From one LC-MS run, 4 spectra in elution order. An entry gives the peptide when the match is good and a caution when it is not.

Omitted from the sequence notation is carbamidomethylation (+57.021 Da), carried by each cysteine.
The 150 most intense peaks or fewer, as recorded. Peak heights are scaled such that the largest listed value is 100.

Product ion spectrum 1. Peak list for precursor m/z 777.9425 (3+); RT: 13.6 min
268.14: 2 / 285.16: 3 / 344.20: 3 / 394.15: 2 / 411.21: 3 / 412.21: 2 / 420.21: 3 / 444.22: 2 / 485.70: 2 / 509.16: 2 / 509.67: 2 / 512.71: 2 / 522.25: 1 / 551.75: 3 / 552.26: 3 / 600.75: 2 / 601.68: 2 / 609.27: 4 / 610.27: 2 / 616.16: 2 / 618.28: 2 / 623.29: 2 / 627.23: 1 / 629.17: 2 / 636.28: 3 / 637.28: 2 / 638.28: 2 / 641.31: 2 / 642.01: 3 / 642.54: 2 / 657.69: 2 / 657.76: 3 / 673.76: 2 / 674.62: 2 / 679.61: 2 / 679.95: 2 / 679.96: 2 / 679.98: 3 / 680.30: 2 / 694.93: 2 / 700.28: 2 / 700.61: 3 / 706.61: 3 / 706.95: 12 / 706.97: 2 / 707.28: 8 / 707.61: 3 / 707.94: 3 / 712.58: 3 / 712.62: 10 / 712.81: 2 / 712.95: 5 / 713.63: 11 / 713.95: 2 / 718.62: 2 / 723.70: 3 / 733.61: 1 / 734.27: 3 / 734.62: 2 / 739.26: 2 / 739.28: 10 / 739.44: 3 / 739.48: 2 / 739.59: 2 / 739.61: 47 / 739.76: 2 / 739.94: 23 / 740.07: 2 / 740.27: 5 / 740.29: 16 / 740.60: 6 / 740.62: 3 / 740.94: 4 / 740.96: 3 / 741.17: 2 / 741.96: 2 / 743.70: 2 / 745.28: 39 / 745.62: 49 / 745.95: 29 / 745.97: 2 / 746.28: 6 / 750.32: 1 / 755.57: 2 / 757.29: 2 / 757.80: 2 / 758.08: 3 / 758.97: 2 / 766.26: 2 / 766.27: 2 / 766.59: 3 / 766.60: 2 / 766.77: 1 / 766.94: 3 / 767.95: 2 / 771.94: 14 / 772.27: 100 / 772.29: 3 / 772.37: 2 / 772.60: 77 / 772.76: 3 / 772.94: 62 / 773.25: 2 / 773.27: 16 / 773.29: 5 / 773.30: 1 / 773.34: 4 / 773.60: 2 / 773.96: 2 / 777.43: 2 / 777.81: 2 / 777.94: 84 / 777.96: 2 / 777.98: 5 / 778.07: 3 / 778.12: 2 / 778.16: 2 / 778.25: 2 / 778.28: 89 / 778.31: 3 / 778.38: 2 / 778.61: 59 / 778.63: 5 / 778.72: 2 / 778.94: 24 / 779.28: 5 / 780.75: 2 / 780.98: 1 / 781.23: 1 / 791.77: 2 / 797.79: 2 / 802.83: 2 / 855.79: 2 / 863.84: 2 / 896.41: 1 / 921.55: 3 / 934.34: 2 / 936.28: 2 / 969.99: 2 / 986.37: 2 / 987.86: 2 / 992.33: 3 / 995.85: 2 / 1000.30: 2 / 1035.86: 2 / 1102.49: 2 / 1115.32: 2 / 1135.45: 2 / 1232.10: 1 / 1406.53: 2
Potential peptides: {"QRGS[Phospho]ET[Phospho]DT[Phospho]DSEIHESASDK": "50%", "QRGS[Phospho]ETDT[Phospho]DS[Phospho]EIHESASDK": "10%"}
Observed mass: 2330.806 Da
What each peak is for the leading candidate: 268.14 -> b2-NH3, 285.16 -> b2, 411.21 -> b4-H3PO4, 420.21 -> y4, 509.16 -> b8-H3PO4^2, 551.75 -> y10^2, 600.75 -> y11-NH3^2, 609.27 -> y11^2, 618.28 -> y6-H2O, 636.28 -> y6, 723.70 -> b11^2, 745.28 -> prec-H3PO4^3, 745.62 -> prec-H3PO4^3 M+1, 745.95 -> prec-H3PO4^3 M+2, 746.28 -> prec-H3PO4^3 M+3, 757.29 -> y13^2, 757.80 -> y13^2 M+1, 771.94 -> prec-H2O^3, 772.27 -> prec-NH3^3, 772.60 -> prec-NH3^3 M+1, 772.94 -> prec-NH3^3 M+2, 773.27 -> prec-NH3^3 M+3, 773.34 -> y7, 777.94 -> prec^3, 992.33 -> b16^2, 1102.49 -> y10

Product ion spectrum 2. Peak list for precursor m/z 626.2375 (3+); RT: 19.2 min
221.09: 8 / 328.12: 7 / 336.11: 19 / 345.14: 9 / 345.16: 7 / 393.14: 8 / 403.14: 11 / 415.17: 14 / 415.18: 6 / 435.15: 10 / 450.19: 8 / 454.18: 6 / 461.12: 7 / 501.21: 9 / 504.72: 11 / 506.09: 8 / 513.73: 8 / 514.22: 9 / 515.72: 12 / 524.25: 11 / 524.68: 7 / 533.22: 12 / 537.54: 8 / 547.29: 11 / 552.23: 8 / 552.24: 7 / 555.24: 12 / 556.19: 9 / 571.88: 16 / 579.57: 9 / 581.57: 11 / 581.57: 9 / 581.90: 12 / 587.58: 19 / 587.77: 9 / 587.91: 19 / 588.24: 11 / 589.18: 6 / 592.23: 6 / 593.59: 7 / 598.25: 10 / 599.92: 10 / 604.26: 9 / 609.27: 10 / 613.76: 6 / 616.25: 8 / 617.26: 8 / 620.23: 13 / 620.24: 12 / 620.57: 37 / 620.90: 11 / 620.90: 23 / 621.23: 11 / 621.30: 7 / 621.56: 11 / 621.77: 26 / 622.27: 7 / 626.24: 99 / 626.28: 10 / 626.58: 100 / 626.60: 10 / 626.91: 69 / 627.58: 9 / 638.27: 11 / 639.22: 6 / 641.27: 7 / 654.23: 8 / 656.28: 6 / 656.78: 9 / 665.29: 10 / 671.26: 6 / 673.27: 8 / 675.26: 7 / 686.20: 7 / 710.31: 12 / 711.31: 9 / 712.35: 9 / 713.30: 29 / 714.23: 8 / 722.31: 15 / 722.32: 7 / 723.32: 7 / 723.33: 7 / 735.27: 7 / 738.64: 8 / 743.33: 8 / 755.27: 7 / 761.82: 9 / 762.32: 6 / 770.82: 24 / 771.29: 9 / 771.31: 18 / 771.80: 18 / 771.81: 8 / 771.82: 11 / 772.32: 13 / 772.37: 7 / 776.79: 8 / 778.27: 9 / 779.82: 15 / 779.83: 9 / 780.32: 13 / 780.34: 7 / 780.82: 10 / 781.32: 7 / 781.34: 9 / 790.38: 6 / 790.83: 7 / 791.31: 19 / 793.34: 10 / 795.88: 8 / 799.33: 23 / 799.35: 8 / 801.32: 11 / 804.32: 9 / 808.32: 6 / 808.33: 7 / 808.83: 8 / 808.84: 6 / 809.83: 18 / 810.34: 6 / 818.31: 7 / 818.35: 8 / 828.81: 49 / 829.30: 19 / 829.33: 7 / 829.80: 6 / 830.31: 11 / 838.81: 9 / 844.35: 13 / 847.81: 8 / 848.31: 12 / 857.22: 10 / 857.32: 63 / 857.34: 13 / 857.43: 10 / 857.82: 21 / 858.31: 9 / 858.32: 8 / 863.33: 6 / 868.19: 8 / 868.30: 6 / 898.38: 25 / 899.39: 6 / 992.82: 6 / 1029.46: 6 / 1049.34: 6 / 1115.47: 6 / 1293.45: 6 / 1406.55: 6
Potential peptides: {"YGDGGSS[Phospho]FQSTTGHCVH": "90%", "YGDGGS[Phospho]SFQSTTGHCVH": "5%"}
Observed mass: 1875.691 Da
Specificity: one end was not made by the enzyme
Residues whose order the peaks leave open: G5-F8, S10-T11, C15-H17
What each peak is for the leading candidate: 221.09 -> b2, 336.11 -> b3, 393.14 -> b4, 415.17 -> y3, 454.18 -> int(GHCV), 504.72 -> y9-H2O^2, 513.73 -> y9^2, 552.24 -> y4, 571.88 -> y16^3, 593.59 -> prec-H3PO4^3, 609.27 -> y5, 620.24 -> prec-H2O^3, 620.57 -> prec-NH3^3, 620.90 -> prec-NH3^3 M+1, 620.90 -> prec-NH3^3 M+1, 621.23 -> prec-NH3^3 M+2, 621.56 -> prec-NH3^3 M+3, 621.77 -> y11-H3PO4^2, 622.27 -> y11-H3PO4^2 M+1, 626.24 -> prec^3, 626.58 -> prec^3 M+1, 626.91 -> prec^3 M+2, 665.29 -> y12-H3PO4^2, 710.31 -> y6, 711.31 -> y6 M+1, 722.31 -> y14-H3PO4^2, 771.29 -> y14^2, 779.82 -> y15-H3PO4^2, 780.32 -> y15-H3PO4^2 M+1, 780.82 -> y15-H3PO4^2 M+2, 793.34 -> y7-H2O, 808.33 -> y16-H3PO4^2, 808.83 -> y16-H3PO4^2 M+1, 808.84 -> y16-H3PO4^2 M+1, 828.81 -> y15^2, 848.31 -> y16-H2O^2, 857.32 -> y16^2, 857.82 -> y16^2 M+1, 858.31 -> y16^2 M+2, 858.32 -> y16^2 M+2, 898.38 -> y8, 899.39 -> y8 M+1, 1049.34 -> b10-NH3

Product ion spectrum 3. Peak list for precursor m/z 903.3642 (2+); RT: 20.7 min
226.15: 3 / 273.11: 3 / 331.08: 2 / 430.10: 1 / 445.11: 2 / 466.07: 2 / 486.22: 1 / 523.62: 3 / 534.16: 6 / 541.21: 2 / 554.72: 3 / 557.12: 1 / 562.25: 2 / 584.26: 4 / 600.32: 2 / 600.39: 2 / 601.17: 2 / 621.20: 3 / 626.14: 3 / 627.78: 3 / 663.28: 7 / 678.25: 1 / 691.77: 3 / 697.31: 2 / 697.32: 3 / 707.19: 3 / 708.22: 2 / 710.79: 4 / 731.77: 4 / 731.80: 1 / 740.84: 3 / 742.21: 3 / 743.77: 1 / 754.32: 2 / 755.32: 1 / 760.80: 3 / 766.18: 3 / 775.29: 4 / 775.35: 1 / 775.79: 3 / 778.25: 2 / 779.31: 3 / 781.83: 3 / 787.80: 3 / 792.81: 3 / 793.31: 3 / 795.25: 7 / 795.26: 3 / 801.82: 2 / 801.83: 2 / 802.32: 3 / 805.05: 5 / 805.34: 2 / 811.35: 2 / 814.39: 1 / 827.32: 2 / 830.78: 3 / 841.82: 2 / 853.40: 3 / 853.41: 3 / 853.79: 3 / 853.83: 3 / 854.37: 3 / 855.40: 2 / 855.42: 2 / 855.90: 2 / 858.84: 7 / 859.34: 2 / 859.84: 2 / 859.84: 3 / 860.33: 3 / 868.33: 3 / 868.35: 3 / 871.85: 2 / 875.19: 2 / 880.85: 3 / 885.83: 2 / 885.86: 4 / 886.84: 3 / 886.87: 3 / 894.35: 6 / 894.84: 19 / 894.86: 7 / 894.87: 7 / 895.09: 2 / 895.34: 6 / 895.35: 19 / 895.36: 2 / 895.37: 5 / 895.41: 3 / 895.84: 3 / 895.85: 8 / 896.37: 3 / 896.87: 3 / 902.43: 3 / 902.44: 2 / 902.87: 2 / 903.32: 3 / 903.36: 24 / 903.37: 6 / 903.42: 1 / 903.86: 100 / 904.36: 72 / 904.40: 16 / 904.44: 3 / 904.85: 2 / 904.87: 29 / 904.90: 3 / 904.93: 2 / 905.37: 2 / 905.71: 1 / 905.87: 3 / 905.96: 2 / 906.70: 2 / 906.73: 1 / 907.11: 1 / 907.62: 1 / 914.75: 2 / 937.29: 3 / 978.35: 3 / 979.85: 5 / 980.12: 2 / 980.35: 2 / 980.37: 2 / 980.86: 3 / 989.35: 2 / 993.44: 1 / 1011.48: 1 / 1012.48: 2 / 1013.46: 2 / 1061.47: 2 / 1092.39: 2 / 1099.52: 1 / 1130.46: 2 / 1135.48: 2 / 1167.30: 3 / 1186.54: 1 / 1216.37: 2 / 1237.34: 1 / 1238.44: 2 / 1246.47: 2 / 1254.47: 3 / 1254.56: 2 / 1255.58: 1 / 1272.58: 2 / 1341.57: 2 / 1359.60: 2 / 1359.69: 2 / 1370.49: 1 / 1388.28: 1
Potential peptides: {"TNWTGHGGTVSSSSY[Phospho]NA": "99%"}
Observed mass: 1804.714 Da
Specificity: one end was not made by the enzyme
Residues whose order the peaks leave open: T1-G5, T9-V10
What each peak is: 430.10 -> y3-NH3, 534.16 -> y4, 584.26 -> b12-H2O^2, 621.20 -> y5, 627.78 -> b13-H2O^2, 697.31 -> b6, 708.22 -> y6, 754.32 -> b7, 755.32 -> b7 M+1, 792.81 -> b15-H2O^2, 793.31 -> b15-H2O^2 M+1, 795.25 -> y7, 801.82 -> b15^2, 802.32 -> b15^2 M+1, 811.35 -> b8, 854.37 -> prec-H3PO4^2, 858.84 -> b16^2, 859.34 -> b16^2 M+1, 859.84 -> b16^2 M+2, 859.84 -> b16^2 M+2, 860.33 -> b16^2 M+3, 894.35 -> prec-H2O^2, 894.84 -> prec-NH3^2, 894.86 -> prec-H2O^2 M+1, 903.36 -> prec^2, 978.35 -> y9-NH3, 993.44 -> b10-H2O, 1011.48 -> b10, 1092.39 -> y11-NH3, 1246.47 -> y12, 1254.56 -> b13-H2O, 1272.58 -> b13, 1341.57 -> b14-H2O, 1359.60 -> b14

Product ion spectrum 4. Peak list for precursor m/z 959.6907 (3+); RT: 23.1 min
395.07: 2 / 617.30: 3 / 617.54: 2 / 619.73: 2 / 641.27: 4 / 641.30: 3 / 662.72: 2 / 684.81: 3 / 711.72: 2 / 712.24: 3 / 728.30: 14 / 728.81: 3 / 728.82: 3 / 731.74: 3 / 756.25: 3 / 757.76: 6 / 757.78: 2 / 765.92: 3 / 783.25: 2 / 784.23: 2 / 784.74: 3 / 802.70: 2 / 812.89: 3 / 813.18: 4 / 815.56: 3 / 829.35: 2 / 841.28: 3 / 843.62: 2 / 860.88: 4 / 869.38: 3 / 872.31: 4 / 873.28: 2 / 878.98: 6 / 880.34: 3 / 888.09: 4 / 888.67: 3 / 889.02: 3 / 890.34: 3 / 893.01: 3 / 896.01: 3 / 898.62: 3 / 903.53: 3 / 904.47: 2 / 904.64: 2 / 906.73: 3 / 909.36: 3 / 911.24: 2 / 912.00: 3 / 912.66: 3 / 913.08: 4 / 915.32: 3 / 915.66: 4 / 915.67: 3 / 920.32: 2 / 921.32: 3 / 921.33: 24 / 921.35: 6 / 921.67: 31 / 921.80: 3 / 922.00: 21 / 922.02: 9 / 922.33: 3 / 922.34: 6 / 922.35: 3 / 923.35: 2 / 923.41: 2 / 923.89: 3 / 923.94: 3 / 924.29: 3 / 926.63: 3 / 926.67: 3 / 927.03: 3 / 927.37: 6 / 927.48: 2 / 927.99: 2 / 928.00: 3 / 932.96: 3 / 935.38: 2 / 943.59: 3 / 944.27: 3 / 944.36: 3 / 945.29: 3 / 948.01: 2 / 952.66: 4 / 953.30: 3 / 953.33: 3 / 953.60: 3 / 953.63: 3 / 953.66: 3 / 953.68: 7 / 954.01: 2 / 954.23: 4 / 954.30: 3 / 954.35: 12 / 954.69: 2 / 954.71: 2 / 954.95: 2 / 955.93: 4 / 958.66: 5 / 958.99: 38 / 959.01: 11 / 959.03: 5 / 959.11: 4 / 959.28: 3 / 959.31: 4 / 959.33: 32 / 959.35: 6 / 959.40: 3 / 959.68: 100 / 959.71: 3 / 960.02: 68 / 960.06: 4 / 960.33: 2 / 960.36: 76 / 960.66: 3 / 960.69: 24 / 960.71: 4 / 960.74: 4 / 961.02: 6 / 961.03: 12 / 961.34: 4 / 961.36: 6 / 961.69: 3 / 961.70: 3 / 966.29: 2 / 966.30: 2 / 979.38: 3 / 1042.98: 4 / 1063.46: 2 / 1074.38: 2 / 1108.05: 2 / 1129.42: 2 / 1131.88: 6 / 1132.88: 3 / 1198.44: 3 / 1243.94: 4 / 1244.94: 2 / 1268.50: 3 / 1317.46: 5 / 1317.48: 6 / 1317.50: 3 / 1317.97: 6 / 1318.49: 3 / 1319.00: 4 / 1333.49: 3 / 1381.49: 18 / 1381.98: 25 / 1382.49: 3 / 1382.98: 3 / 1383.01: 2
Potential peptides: {"DT[Phospho]HEDHDTSTENTDESNHDPQFEP": "15%", "DTHEDHDTS[Phospho]TENTDESNHDPQFEP": "10%", "DTHEDHDTSTENTDES[Phospho]NHDPQFEP": "5%", "DTHEDHDT[Phospho]STENTDESNHDPQFEP": "5%"}
Observed mass: 2876.050 Da
What each peak is for the leading candidate: 617.30 -> y5, 731.74 -> b12^2, 869.38 -> y7, 880.34 -> y15^2, 921.35 -> y23^3, 923.89 -> y16^2, 927.03 -> prec-H3PO4^3, 927.37 -> prec-H3PO4^3 M+1, 953.68 -> prec-H2O^3, 954.01 -> prec-H2O^3 M+1, 1381.49 -> b23^2, 1381.98 -> b23^2 M+1, 1382.49 -> b23^2 M+2, 1382.98 -> b23^2 M+3

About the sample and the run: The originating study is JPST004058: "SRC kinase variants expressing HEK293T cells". Taxon: Homo sapiens. Conditions of this sample: strain: HEK293T; material: cell lysate; extract: TiO2 phosphopeptide enrichment. Proteins were cut into peptides with trypsin.